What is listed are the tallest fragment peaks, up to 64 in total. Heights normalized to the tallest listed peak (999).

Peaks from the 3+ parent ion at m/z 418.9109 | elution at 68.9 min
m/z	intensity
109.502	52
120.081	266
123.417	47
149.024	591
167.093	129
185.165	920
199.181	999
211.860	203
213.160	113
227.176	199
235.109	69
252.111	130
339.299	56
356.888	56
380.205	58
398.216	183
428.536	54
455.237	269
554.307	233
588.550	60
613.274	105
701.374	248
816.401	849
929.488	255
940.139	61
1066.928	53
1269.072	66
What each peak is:
| m/z | ion |
|---|---|
| 120.081 | imm(F) |
| 185.165 | a2 |
| 199.181 | int(IL-CO) |
| 213.160 | b2 |
| 227.176 | int(IL) |
| 252.111 | int(GH(cam)) |
| 380.205 | y3-H2O |
| 398.216 | y3 |
| 455.237 | y4 |
| 554.307 | y5 |
| 701.374 | y6 |
| 816.401 | y7 |
| 929.488 | y8 |
Leading candidate: VILIDFVGH(cam)GK (0.65); VILIDFVGHGK(cam) (0.10)

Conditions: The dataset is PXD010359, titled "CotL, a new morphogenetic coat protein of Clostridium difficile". Taxon: Clostridioides difficile 630. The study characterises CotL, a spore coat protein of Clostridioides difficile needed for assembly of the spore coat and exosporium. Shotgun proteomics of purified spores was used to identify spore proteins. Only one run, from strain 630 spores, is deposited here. The sample: strain: 630; material: spores; extract: total spore proteins, urea 8 M. The protease here was trypsin. Acquired on Q Exactive HF with HCD.